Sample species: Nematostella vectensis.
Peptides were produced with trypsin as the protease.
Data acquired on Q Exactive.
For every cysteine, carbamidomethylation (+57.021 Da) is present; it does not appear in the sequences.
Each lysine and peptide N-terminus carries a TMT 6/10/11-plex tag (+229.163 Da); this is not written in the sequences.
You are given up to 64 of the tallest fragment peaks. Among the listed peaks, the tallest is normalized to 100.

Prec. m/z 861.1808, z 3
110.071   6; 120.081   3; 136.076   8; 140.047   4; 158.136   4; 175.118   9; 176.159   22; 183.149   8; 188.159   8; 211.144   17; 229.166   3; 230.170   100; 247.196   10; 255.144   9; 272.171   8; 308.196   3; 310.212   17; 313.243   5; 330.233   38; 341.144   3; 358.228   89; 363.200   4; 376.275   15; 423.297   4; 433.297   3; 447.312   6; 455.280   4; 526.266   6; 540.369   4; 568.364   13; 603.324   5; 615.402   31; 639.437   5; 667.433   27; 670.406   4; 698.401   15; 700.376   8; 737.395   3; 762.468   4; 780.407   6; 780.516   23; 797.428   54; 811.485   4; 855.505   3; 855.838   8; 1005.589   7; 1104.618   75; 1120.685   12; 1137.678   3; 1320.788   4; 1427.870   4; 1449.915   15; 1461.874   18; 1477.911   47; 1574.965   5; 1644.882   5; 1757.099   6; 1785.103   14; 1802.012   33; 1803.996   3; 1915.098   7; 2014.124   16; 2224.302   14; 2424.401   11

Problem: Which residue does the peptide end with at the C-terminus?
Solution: Arginine, symbol R.

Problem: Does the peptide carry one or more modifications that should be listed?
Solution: None.

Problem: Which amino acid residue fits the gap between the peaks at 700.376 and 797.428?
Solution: The gap comes to 97.052. The residue that fits is proline (P), residue mass 97.053.

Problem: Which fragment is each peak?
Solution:
* 175.118 = y1 +R
* 272.171 = y2 +P
* 603.324 = y5 +PAY
* 700.376 = y6 +P
* 797.428 = y7 +P
* 1104.618 = y10 +PPL
* 1461.874 = y11 +K
* 1802.012 = y14 +PNE
* 1915.098 = y15 +L
* 2224.302 = y18 +PLV
* 358.228 = b1 +Q
* 455.280 = b2 +P
* 568.364 = b3 +L
* 667.433 = b4 +V
* 780.516 = b5 +L
* 1477.911 = b9
* 1574.965 = b10 +P
* 1785.103 = b12 +PL
* 255.144 = y2-NH3
* 780.407 = y7-NH3
* 330.233 = a1
* 540.369 = a3
* 639.437 = a4
* 1449.915 = a9
* 1757.099 = a12
* 855.505 = parent-NH3+++
* 183.149 = int PL-CO
* 211.144 = int PL
* 308.196 = int PPL
* 310.212 = int PLV
* 341.144 = int PNE
* 363.200 = int PPPA
* 423.297 = int PLVL
* 526.266 = int PPPAY
* 698.401 = int PNEK
* 136.076 = imm(Y)
* 230.170 = tag ion
* 855.838 = parent-NH3+++ isotope

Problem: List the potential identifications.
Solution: QPLVLPNEKPPLPPPAYPR (prob. 99%)

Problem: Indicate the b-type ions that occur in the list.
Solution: b1, b2, b3, b4, b5, b9, b10 and b12.

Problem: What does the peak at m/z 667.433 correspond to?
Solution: Ion: b4. m/z: 667.433. Corresponds to the first 4 residues (QPLV), charge 1+.

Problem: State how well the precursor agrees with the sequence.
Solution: The deviation from the calculated m/z of 861.1805 is +0.3 ppm.